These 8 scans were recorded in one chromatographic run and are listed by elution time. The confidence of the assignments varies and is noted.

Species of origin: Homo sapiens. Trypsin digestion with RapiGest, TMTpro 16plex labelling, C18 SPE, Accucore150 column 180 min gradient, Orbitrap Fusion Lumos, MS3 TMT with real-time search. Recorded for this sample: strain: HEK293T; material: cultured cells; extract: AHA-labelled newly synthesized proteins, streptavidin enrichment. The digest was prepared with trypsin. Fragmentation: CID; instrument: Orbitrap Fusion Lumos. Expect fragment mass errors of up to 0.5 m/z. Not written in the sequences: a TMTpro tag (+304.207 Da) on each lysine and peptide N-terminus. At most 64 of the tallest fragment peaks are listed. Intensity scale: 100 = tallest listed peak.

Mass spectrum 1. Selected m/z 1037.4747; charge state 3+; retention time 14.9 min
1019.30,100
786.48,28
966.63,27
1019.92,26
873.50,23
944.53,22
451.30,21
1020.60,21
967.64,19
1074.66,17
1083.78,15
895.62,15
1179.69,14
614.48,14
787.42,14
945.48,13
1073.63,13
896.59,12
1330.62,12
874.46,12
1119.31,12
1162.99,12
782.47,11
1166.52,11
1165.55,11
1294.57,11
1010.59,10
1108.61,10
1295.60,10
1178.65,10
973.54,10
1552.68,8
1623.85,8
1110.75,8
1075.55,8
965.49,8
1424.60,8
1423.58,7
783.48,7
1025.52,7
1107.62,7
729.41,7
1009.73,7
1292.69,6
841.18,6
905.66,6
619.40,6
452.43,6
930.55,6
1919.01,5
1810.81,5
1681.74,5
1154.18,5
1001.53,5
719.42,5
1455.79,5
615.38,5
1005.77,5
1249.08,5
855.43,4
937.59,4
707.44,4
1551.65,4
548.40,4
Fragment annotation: b15²⁺ = 1019.30; y4 = 786.48; y5 = 873.50; y6 = 944.53; y1 = 451.30; y2 = 614.48; y4 isotope = 787.42; y6 isotope = 945.48; y7 or y16²⁺ = 1073.63; b21²⁺ = 1330.62; y5 isotope = 874.46; b17²⁺ = 1119.31; b18²⁺ = 1162.99; b8 = 1165.55; b9 = 1294.57; b15-H2O²⁺ = 1010.59; b9 isotope = 1295.60; y14²⁺ = 973.54; b11 = 1552.68; b17-H2O²⁺ = 1110.75; b6 = 965.49; b10 isotope = 1424.60; b10 = 1423.58; y3 = 729.41; y1 isotope = 452.43; b13 = 1810.81; b12 = 1681.74; b18-H2O²⁺ = 1154.18; y2 isotope = 615.38; b20²⁺ = 1249.08; y5-H2O = 855.43; b4 = 707.44
Match: TEGDEEAEEEQ(deam)EENLEASGDYK, probability 90%

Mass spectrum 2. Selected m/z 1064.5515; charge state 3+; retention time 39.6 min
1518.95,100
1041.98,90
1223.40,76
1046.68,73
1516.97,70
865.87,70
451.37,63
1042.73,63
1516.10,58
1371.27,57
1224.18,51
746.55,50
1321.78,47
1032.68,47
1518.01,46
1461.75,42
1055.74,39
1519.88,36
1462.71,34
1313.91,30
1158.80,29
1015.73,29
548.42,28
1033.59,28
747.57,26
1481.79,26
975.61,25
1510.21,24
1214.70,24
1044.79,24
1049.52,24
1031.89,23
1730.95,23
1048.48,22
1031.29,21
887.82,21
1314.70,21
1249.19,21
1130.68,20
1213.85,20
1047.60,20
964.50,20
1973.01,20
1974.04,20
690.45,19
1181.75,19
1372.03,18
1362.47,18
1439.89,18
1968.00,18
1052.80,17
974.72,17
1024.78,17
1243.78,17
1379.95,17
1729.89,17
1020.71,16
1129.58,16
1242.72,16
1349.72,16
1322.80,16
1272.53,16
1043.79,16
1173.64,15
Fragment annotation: y13²⁺ = 865.87; y1 = 451.37; y6 = 1042.73; b23²⁺ = 1371.27; b22²⁺ = 1313.91; b20-H2O²⁺ = 1158.80; y2-H2O = 548.42; b16²⁺ = 975.61; b17²⁺ = 1031.89; b21²⁺ = 1249.19; b3 = 690.45; y9 = 1379.95; y13 = 1729.89; y7 = 1129.58; y8 = 1242.72; y6 isotope = 1043.79
Match: QEQATEEN(deam)AGVPVGPHLSLAYEDK, probability 30% or QEQ(deam)ATEENAGVPVGPHLSLAYEDK, probability 25% or Q(deam)EQATEENAGVPVGPHLSLAYEDK, probability 5%
The doubt is over which residue is modified.

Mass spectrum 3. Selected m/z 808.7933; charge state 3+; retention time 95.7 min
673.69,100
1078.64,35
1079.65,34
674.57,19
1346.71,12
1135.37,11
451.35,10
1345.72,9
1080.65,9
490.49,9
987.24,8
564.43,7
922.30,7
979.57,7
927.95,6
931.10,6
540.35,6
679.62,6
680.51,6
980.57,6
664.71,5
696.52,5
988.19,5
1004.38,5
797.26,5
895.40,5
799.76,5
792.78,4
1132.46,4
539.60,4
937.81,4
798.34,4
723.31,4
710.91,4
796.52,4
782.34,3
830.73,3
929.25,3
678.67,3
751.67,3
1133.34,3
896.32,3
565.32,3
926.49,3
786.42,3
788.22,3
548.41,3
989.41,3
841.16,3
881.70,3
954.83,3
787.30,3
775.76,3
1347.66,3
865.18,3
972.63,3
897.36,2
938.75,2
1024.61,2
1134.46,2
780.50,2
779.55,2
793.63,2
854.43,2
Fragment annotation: y10²⁺ = 673.69; b7 = 1078.64; y10 = 1346.71; y1 = 451.35; b6²⁺ = 490.49; y2 = 564.43; b6 = 979.57; b6 isotope = 980.57; b3 = 696.52; y2 isotope = 565.32; y10 isotope = 1347.66; y14²⁺ = 865.18; y6 = 1024.61
Match: LYDILGVPPGASEN(deam)ELK, probability 90%

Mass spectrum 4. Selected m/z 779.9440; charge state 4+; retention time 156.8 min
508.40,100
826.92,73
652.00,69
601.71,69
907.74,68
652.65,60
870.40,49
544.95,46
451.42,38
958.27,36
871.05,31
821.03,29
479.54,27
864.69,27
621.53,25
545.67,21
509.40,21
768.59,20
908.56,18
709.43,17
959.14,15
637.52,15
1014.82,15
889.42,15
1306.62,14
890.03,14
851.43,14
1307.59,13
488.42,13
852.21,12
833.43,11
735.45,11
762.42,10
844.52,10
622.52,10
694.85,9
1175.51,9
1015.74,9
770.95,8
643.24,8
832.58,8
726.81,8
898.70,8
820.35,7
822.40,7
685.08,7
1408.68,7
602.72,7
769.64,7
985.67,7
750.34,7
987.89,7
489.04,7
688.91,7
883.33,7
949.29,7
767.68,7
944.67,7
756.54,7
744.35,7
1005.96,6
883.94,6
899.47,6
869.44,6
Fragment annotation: y2 = 508.40; b10²⁺ = 652.00; y13²⁺ = 907.74; b8²⁺ = 544.95; y1 = 451.42; y14²⁺ = 958.27; y3 = 621.53; y2 isotope = 509.40; y4 = 768.59; y15²⁺ = 1014.82; y21²⁺ = 1306.62; b7²⁺ or b2-NH3 = 488.42; b6-H2O = 844.52; y3 isotope = 622.52; y13-H2O²⁺ = 898.70; y4 isotope = 769.64; y5 = 869.44
Match: VTNVGSLLLTPQENESLFTFLGK picked at isotope +1, probability 80% or VTNVGSLLLTPQEN(deam)ESLFTFLGK, probability 5%
Deamidation and a 13C precursor both add about 1 Da.

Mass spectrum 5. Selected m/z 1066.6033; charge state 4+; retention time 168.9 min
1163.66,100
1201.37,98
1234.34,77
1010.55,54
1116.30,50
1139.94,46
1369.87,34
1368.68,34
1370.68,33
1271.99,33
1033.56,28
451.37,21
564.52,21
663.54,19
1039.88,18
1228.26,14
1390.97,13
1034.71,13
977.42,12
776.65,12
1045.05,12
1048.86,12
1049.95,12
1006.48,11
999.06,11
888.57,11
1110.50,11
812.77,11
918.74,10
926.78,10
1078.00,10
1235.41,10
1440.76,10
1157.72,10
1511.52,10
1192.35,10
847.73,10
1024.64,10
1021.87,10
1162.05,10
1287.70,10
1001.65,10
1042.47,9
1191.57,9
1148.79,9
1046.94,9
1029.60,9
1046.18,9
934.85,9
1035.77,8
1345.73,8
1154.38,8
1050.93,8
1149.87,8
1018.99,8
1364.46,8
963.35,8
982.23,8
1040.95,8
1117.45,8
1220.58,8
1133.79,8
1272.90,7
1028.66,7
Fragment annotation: y1 = 451.37; y2 = 564.52; y3 = 663.54; y19²⁺ = 1390.97; y4 = 776.65; b6 = 888.57; y16³⁺ = 812.77; y6 = 918.74; y20²⁺ = 1440.76; y22²⁺ = 1511.52; y5 = 847.73; y30³⁺ = 1287.70; b7 = 1001.65
Match: VADNLAIQLAAVTEDKYEILQSVDDAAIVIK plus a sodium ion in place of a proton (+21.982 Da), site not determined, probability 40%

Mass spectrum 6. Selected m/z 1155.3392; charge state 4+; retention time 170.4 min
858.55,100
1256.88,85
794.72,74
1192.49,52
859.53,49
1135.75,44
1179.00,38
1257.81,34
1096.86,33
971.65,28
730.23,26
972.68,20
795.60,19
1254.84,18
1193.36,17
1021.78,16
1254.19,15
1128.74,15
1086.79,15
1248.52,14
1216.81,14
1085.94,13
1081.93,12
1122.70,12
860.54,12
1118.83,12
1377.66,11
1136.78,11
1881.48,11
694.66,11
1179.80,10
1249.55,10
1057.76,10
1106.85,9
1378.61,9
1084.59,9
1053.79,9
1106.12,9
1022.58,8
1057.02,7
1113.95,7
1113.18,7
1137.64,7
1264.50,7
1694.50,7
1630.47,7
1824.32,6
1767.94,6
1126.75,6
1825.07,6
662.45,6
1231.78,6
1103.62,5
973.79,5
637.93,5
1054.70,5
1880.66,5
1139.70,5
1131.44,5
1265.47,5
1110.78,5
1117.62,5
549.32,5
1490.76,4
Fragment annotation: y7 = 858.55; b19²⁺ = 1256.88; b11²⁺ = 794.72; b18²⁺ = 1192.49; y7 isotope = 859.53; b17²⁺ = 1135.75; y8 = 971.65; b10²⁺ = 730.23; y8 isotope = 972.68; b15²⁺ = 1021.78; b7-NH3 = 1128.74; b16²⁺ = 1085.94; b9²⁺ = 694.66; y9 = 1084.59; y17²⁺ = 1053.79; y5 = 662.45; y10 = 1231.78; b8²⁺ = 637.93; b29²⁺ = 1880.66; y4 = 549.32
Match: M(ox)RPLDIVELAEPEEVEVLEPEEDFEQFLLPVINEMR picked at isotope +1, probability 75% or M(ox)RPLDIVELAEPEEVEVLEPEEDFEQ(deam)FLLPVINEMR, probability 10%
Deamidation and a 13C precursor both add about 1 Da.

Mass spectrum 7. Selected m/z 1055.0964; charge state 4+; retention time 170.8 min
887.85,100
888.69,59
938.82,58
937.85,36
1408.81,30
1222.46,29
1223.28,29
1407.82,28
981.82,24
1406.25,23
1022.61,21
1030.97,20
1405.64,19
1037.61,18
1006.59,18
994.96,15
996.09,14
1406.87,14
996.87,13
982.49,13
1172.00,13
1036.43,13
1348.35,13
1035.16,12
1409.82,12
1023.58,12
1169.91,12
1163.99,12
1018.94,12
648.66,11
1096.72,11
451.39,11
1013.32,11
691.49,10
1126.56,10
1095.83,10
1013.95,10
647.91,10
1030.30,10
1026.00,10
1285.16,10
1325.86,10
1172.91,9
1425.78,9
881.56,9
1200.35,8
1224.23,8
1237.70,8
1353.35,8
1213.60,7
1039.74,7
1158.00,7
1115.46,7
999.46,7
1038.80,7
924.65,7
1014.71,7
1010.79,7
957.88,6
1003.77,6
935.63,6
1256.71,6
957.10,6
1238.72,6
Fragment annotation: y5 or y13²⁺ = 887.85; b11 isotope = 1408.81; b20²⁺ = 1222.46; b11 = 1407.82; b7 = 1022.61; y22²⁺ = 1405.64; b19²⁺ = 1172.00; b7 isotope = 1023.58; y1 = 451.39; y17²⁺ = 1095.83; b16²⁺ = 1013.95; a6 = 881.56; b9 = 1237.70; b18²⁺ = 1115.46; b9 isotope = 1238.72
Match: LAATTFISQGIPVYLFSDITPTPFVPFTVSHLK picked at isotope +1, probability 75%

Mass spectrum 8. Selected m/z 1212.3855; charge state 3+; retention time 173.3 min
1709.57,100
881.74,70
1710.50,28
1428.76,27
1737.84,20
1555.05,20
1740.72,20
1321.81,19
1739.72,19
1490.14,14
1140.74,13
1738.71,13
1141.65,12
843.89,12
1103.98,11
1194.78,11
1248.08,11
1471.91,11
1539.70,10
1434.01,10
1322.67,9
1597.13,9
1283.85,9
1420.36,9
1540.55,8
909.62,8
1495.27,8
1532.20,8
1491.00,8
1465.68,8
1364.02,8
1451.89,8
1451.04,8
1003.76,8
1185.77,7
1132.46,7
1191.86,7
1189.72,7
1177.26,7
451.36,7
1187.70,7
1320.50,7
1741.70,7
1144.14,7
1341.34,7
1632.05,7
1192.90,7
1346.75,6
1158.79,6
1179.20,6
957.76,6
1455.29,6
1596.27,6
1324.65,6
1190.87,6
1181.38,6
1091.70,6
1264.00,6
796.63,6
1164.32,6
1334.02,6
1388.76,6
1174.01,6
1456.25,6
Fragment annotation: a6 = 881.74; y12-H2O = 1555.05; b22²⁺ = 1490.14; y11 = 1140.74; y13²⁺ = 843.89; a9 = 1194.78; b17²⁺ = 1248.08; b23²⁺ = 1539.70; b21²⁺ = 1434.01; b18²⁺ = 1283.85; y23²⁺ = 1420.36; b6 = 909.62; y22²⁺ = 1364.02; a11 = 1451.89; y21²⁺ = 1320.50; b25²⁺ = 1632.05; y15²⁺ = 957.76; b8-H2O = 1091.70; y20²⁺ = 1264.00; b5 = 796.63
Match: TATFAISILQ(deam)QIELDLKATQALVLAPTR, probability 35% or TATFAISILQQ(deam)IELDLKATQALVLAPTR, probability 35% or TATFAISILQQIELDLKATQ(deam)ALVLAPTR, probability 15%
The doubt is over which residue is modified.